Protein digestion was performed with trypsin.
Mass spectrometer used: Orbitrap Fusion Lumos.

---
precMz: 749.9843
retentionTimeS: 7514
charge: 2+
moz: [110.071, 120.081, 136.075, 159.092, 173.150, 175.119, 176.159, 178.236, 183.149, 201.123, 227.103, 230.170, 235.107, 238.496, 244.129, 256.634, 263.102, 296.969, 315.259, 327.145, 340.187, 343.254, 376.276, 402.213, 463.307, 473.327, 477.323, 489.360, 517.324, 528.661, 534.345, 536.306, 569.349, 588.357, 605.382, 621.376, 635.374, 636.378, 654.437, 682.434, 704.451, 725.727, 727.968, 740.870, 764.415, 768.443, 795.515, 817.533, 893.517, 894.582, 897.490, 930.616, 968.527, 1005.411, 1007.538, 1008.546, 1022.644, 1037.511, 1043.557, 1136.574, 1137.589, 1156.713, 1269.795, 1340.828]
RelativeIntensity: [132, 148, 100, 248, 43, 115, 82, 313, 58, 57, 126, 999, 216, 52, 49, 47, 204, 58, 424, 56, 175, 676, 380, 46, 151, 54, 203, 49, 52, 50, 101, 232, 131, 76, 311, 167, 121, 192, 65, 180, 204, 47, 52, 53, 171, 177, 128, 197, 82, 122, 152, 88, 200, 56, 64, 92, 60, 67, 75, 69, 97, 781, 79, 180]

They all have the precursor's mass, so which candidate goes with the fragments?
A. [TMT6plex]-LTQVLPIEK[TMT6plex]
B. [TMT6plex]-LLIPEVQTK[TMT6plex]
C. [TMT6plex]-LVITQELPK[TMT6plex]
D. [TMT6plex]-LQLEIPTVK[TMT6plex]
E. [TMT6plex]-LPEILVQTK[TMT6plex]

E, i.e. [TMT6plex]-LPEILVQTK[TMT6plex]. In terms of matched b and y ions, the counts are 3 for A, 9 for B, 4 for C, 3 for D and 13 for E.

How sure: firm
Fragment ions: 230.170 -> intact tag; 315.259 -> a(1); 340.187 -> int PEI; 343.254 -> b(1); 376.276 -> y(1); 477.323 -> y(2); 569.349 -> b(3); 588.357 -> y(3)-NH3; 605.382 -> y(3); 654.437 -> a(4); 682.434 -> b(4); 704.451 -> y(4); 795.515 -> b(5); 817.533 -> y(5); 894.582 -> b(6); 930.616 -> y(6); 1022.644 -> b(7); 1156.713 -> y(8)